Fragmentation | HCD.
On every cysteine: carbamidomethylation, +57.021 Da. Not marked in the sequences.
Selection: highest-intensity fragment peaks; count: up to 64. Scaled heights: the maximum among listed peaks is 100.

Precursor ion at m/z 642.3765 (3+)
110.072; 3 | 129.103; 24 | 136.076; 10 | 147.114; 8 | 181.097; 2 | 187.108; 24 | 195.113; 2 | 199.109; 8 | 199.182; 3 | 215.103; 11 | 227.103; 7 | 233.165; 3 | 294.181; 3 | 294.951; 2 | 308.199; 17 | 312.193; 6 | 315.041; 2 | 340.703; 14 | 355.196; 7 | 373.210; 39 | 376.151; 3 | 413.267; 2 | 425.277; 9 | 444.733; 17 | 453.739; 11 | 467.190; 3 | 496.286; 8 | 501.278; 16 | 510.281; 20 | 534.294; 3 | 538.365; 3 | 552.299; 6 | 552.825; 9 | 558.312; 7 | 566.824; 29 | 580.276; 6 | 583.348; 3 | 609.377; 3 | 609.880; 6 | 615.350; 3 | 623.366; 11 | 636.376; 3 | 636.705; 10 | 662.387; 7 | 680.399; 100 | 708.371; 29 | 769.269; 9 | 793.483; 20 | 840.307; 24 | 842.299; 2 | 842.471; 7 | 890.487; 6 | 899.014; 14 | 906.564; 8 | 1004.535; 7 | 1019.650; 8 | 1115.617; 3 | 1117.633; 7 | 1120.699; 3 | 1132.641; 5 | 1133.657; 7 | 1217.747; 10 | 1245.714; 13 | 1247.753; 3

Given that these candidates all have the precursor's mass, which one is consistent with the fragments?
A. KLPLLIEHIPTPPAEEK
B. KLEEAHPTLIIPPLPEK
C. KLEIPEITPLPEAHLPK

KLEEAHPTLIIPPLPEK, candidate B. Matched fragment ions of the b and y series: 3 for A, 21 for B and 3 for C.

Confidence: 99%
Peak annotations: Imm-H (110.072), y1-H2O (129.103), y1 (147.114), int PT-H2O (181.097), y3++ (187.108), int PP (195.113), int PT (199.109), int PE (227.103), int PTL-H2O (294.181), int IPP (308.199), int PTL (312.193), y6++ (340.703), y3-H2O (355.196), y3 (373.210), int PTLI (425.277), b8-H2O++ (444.733), b8++ (453.739), int EEAH (467.190), b9-H2O++ (501.278), b9++ (510.281), int PPLPE (534.294), int PTLII (538.365), b10-NH3++ (558.312), b10++ (566.824), y5 (583.348), y11++ (609.377), b11++ (623.366), precursor-H2O+++ (636.376), precursor-NH3+++ (636.705), y6-H2O (662.387), y6 (680.399), b6 (708.371), y7 (793.483), y15++ (842.471), y16++ (899.014), y8 (906.564), y9 (1019.650), b10-NH3 (1115.617), y10 (1120.699), b10 (1132.641), y11 (1217.747), b11 (1245.714)